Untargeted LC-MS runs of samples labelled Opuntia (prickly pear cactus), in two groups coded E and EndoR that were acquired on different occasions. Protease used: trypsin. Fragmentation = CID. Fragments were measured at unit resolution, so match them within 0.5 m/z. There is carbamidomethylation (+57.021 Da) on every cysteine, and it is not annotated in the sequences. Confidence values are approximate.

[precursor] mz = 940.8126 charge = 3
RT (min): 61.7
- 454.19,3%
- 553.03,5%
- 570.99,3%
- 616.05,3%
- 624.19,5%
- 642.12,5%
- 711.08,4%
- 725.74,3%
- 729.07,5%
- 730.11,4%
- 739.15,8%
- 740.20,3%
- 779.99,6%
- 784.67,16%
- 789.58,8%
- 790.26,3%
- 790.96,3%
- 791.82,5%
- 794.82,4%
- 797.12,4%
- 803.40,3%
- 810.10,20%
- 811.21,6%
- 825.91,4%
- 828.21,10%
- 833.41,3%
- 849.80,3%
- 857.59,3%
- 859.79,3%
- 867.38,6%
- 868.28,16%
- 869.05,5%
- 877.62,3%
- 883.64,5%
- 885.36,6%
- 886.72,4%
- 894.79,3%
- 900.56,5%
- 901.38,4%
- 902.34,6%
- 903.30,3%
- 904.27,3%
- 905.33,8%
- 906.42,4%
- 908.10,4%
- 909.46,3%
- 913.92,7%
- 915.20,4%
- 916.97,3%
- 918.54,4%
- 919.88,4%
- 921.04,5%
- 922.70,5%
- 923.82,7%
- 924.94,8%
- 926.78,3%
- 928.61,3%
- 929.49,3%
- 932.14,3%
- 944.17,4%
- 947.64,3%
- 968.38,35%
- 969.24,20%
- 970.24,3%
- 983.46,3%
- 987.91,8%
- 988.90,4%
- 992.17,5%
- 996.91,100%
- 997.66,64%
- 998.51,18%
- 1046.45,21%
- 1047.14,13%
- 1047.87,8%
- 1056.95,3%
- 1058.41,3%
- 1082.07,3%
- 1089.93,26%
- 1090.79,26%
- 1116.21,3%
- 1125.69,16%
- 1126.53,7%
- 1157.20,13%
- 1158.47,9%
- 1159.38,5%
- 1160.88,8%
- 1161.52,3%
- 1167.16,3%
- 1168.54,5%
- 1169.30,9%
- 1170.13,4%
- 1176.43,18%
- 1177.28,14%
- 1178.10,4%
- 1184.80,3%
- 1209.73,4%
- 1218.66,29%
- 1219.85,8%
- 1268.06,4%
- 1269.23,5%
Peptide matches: {"TALVDAASVGSLM(ox)TTTEAAVVEAPKDEK": "fairly high"}
Mods: oxidation on M13
Calculated mass: 2819.4110 Da
Mass error: +1.8 ppm
Share of listed intensity explained: 31%
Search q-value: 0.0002
Precursor neutral mass: 2819.416 Da
Ion assignments: y17++ (924.94), y18++ (968.38), y19++ (996.91), y20++ (1046.45), y21++ (1089.93), y22++ (1125.69), y24++ (1218.66), b9 (828.21), y16++ or b18++ (868.28)